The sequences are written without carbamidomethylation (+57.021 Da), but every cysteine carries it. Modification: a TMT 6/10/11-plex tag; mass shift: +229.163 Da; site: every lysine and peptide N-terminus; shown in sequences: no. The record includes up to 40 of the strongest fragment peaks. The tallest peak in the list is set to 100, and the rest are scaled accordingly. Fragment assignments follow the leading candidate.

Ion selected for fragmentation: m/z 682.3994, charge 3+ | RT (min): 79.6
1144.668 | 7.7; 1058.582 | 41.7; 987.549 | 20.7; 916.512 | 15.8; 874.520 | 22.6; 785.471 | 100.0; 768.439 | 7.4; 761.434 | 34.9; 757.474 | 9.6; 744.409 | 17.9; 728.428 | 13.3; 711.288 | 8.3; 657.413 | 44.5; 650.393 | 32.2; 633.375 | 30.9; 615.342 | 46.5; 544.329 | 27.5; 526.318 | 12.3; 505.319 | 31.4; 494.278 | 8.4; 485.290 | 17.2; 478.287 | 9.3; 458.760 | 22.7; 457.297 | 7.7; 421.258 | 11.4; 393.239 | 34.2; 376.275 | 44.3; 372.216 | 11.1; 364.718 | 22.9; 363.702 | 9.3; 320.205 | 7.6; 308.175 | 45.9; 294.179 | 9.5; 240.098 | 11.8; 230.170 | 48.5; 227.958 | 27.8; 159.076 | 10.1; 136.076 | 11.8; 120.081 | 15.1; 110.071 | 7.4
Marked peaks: [(376.275, "y1 +K"), (505.319, "y2 +E"), (633.375, "y3 +Q"), (761.434, "y4 +Q"), (874.520, "y5 +L"), (457.297, "b2 +LN"), (544.329, "b3 +S"), (657.413, "b4 +L"), (785.471, "b5 +Q"), (916.512, "b6 +M"), (987.549, "b7 +A"), (1058.582, "b8 +A"), (744.409, "y4-NH3"), (372.216, "y4-H2O^2"), (526.318, "b3-H2O"), (768.439, "b5-NH3"), (757.474, "a5"), (230.170, "cleaved tag")]
Candidate sequences:
1) LNSLQMAALLQQEK | almost certain, 99%
Mods: only the fixed ones | Molecular formula: C84[13C]8H159N21[15N]2O26S | Bond coverage: 12 of 13 | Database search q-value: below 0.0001 | Species: Drosophila melanogaster | Precursor neutral mass: 2044.176 Da

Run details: In terms of species, the sample is from Drosophila melanogaster. Sample details: material: embryos; time: 18-24 h after egg laying; extract: anti-HA immunoprecipitation; mixed conditions: BRWD3-HA IP and Oregon-R control IP, 3 replicates each. Peptides were generated by digestion with trypsin. Data were collected with HCD fragmentation on Orbitrap Fusion.